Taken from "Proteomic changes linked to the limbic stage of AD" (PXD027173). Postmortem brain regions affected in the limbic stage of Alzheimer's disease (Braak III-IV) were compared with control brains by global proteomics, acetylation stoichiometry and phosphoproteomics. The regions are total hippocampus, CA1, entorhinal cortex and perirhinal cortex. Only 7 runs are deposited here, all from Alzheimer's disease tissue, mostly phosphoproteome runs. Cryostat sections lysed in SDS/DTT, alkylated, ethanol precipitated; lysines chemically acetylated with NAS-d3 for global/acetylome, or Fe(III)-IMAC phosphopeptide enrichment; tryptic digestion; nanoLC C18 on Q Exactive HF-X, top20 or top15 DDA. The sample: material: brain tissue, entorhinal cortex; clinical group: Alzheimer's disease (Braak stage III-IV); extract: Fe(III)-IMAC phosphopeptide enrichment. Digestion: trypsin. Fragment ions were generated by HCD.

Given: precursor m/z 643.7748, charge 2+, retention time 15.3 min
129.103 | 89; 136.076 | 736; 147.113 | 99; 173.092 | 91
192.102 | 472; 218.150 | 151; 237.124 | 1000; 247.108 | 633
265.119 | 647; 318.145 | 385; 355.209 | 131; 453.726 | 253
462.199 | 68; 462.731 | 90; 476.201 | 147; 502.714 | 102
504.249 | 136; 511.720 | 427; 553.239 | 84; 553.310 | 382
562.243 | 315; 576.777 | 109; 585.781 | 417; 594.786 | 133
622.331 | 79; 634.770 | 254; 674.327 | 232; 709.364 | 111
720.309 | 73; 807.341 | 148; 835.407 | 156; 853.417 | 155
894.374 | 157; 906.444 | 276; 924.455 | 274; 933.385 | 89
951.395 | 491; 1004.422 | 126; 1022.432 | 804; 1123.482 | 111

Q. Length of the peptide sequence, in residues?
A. The peptide has 12 residues.

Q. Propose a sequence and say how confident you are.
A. YTAGSSS[+79.9663]PTHAK, 0.99

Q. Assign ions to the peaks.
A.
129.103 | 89 y1-H2O; 136.076 | 736 Imm-Y; 147.113 | 99 y1; 173.092 | 91 internal-TA
192.102 | 472 ?; 218.150 | 151 y2; 237.124 | 1000 a2; 247.108 | 633 b2-H2O
265.119 | 647 b2; 318.145 | 385 b3-H2O; 355.209 | 131 y3; 453.726 | 253 ?
462.199 | 68 b5-H2O; 462.731 | 90 y10-H3PO4^2; 476.201 | 147 y9^2; 502.714 | 102 y10-H2O^2
504.249 | 136 ?; 511.720 | 427 y10^2; 553.239 | 84 y11-H2O^2; 553.310 | 382 y5
562.243 | 315 y11^2; 576.777 | 109 ?; 585.781 | 417 ?; 594.786 | 133 precursor-H3PO4^2
622.331 | 79 y6-H3PO4; 634.770 | 254 precursor-H2O^2; 674.327 | 232 ?; 709.364 | 111 y7-H3PO4
720.309 | 73 y6; 807.341 | 148 y7; 835.407 | 156 ?; 853.417 | 155 y9-H3PO4
894.374 | 157 y8; 906.444 | 276 ?; 924.455 | 274 y10-H3PO4; 933.385 | 89 y9-H2O
951.395 | 491 y9; 1004.422 | 126 y10-H2O; 1022.432 | 804 y10; 1123.482 | 111 y11

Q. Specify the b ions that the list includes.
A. b2.

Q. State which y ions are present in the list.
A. y1, y2, y3, y5, y6, y7, y8, y9, y10 and y11.